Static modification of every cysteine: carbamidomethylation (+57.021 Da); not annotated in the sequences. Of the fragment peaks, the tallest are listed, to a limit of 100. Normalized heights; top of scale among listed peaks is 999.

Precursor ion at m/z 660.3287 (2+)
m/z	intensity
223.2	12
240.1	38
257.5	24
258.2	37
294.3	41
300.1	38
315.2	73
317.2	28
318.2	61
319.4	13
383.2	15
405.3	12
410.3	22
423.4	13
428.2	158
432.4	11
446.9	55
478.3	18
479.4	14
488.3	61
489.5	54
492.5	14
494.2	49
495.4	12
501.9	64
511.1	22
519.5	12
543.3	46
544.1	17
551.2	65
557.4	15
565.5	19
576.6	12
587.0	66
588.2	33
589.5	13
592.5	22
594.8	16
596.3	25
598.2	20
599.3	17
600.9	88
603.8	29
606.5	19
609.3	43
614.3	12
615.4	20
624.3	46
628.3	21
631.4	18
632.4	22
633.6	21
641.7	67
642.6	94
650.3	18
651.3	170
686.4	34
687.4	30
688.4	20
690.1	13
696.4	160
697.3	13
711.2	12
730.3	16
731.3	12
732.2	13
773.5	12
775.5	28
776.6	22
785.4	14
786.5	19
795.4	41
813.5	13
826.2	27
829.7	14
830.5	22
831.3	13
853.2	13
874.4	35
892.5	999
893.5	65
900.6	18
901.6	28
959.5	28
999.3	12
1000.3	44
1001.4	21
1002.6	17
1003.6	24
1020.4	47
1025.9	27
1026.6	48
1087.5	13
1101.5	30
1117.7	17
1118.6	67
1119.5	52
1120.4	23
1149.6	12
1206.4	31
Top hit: IGEQPVSDAEFK
Confidence: secure
Mods: none | Elemental formula: C58H90N14O21 | Calculated mass: 1318.6405 Da | Error: +1.8 ppm | Intensity explained: 47% | Backbone bonds with an ion: 8 of 11 | Neutral mass: 1318.643 Da | Residues whose order the peaks leave open: G2-E3, A9-E10, F11-K12
Ions assigned:
294.3 y2
300.1 b3
410.3 b4-H2O
428.2 b4
494.2 y4
495.4 y4 iso1
603.8 y11 2+
609.3 y5
624.3 b6
651.3 p-H2O 2+
696.4 y6
697.3 y6 iso1
795.4 y7
874.4 y8-H2O
892.5 y8
893.5 y8 iso1
1020.4 y9
1026.6 b10

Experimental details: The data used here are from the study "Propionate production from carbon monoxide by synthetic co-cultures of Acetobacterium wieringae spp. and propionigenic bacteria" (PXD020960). Organisms in this study: Acetobacterium wieringae and Anaerotignum neopropionicum DSM 3847. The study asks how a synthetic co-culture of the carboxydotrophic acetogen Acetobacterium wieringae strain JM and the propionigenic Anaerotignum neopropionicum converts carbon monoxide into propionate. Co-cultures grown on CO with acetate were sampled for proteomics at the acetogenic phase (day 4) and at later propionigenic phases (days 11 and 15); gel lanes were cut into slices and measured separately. Sample details: strain: Acetobacterium wieringae strain JM + Anaerotignum neopropionicum DSM 3847; material: cell pellet; treatment: carbon monoxide with 20 mM acetate; medium: basal medium with 1 mM formate, 0.1 g/L yeast extract, 20 mM acetate, CO/N2/CO2 (50:30:20) headspace; time: day 15; extract: SDS lysate, in-gel trypsin digest; fraction: gel slice 2. Protease used: trypsin. Spectra were recorded on LTQ Orbitrap using CID fragmentation. MS2 resolution: low (0.5 m/z tolerance).